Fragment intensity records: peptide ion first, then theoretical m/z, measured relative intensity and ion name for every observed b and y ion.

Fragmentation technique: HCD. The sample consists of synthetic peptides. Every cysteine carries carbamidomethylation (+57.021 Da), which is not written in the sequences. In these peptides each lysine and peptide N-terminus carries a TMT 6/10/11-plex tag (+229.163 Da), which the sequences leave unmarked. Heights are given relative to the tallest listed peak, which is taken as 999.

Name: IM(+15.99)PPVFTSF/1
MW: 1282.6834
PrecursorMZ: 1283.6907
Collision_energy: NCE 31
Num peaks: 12
253.118 10 y2
343.254 310 b1
490.290 509 b2
501.234 10 y4
587.342 50 b3
697.356 60 y6
783.464 140 b5
794.408 999 y7
930.532 110 b6
941.444 30 y8
1031.580 60 b7
1118.612 40 b8

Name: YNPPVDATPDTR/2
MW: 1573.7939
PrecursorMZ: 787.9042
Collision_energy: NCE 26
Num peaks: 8
276.167 999 y2
393.234 182 b1
507.276 363 b2
660.331 363 y6
915.477 272 b6
1068.532 272 y10
1182.575 91 y11
1299.642 363 b10

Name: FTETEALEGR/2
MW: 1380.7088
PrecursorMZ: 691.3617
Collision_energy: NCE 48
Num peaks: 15
175.119 609 y1
232.140 999 y2
361.183 80 y3
377.239 270 b1
474.267 50 y4
478.286 140 b2
545.304 170 y5
607.329 240 b3
674.347 30 y6
708.377 180 b4
775.394 80 y7
837.419 310 b5
904.437 20 y8
908.456 100 b6
1005.485 20 y9